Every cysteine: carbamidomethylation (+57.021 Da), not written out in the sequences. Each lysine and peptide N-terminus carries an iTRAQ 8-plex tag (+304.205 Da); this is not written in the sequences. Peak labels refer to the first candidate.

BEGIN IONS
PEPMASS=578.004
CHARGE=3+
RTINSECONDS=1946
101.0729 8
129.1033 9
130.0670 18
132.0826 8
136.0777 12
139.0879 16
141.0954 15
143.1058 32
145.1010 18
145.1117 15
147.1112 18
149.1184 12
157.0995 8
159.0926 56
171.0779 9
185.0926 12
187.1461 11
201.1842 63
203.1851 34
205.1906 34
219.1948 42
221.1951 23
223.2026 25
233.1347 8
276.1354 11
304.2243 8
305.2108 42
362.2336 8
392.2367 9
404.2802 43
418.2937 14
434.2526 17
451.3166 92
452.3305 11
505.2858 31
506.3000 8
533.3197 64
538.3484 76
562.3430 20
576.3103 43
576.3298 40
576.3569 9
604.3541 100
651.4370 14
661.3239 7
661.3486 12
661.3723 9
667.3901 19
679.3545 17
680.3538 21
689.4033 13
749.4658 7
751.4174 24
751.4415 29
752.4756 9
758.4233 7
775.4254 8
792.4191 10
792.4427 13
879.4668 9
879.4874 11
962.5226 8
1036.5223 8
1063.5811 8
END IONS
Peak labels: 451.3166 = y1 +K; 538.3484 = y2 +S; 651.4370 = y3 +I; 752.4756 = y4 +T; 404.2802 = b1 +V; 533.3197 = b2 +E; 604.3541 = b3 +A; 751.4174 = b4 +F; 879.4874 = b5 +Q; 962.5226 = b6-H2O; 1063.5811 = b7-H2O; 576.3569 = a3; 305.2108 = intact tag
Suggested sequence: VEAFQTTISK, 99%
Formula: C64[13C]14H130N18[15N]2O23
Calculated monoisotopic mass: 1731.0028 Da
Intensity explained: 35%
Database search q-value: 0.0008
Protein: Proteasome activator complex subunit 2 (PSME2, A0ABI7ZZT3)
Residues: 171-180
Measured neutral mass: 1730.990 Da
Order taken from the database: none

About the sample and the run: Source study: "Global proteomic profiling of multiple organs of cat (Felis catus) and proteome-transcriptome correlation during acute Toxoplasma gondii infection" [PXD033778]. Derived from Felis catus. Recorded for this sample: time: 7 days post-infection. The enzyme used for digestion was trypsin. Instrument of acquisition: TripleTOF 5600.